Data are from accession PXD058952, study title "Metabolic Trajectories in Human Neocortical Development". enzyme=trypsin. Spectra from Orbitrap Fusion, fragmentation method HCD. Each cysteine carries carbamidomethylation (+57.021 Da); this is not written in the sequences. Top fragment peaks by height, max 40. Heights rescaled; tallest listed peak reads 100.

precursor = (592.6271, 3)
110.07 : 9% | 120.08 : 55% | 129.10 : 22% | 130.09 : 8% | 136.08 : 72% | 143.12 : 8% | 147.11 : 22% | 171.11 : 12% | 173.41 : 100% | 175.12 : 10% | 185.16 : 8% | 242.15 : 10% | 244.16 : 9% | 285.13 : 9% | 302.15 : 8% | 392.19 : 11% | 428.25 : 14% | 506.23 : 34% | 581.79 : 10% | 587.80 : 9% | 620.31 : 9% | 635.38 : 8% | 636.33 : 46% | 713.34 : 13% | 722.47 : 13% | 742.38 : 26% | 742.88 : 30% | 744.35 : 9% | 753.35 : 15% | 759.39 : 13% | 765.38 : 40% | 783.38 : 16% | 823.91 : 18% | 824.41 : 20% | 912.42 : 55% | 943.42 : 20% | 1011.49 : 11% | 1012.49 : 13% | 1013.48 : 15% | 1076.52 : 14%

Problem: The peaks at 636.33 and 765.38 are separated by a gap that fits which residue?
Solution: The match is glutamate (E): gap 129.05, residue mass 129.04.

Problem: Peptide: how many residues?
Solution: Residues: 16.

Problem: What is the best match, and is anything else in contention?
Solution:
* [Acetyl]-SYGRPPPDVEGMTSLK, secure, 99%

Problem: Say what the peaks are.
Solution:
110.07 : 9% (?) | 120.08 : 55% (?) | 129.10 : 22% (y1-H2O+) | 130.09 : 8% (y1-NH3+) | 136.08 : 72% (imm. Y) | 143.12 : 8% (?) | 147.11 : 22% (y1+) | 171.11 : 12% (?) | 173.41 : 100% (?) | 175.12 : 10% (?) | 185.16 : 8% (?) | 242.15 : 10% (?) | 244.16 : 9% (?) | 285.13 : 9% (?) | 302.15 : 8% (b5++) | 392.19 : 11% (?) | 428.25 : 14% (?) | 506.23 : 34% (b4+) | 581.79 : 10% (?) | 587.80 : 9% (?) | 620.31 : 9% (?) | 635.38 : 8% (?) | 636.33 : 46% (y6+) | 713.34 : 13% (?) | 722.47 : 13% (?) | 742.38 : 26% (y14++) | 742.88 : 30% (y14++ M+1) | 744.35 : 9% (?) | 753.35 : 15% (?) | 759.39 : 13% (?) | 765.38 : 40% (y7+) | 783.38 : 16% (?) | 823.91 : 18% (y15++) | 824.41 : 20% (y15++ M+1) | 912.42 : 55% (b8+) | 943.42 : 20% (?) | 1011.49 : 11% (b9+) | 1012.49 : 13% (b9+ M+1) | 1013.48 : 15% (b9+ M+2) | 1076.52 : 14% (y10+)

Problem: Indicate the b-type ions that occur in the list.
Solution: b4, b5, b8 and b9.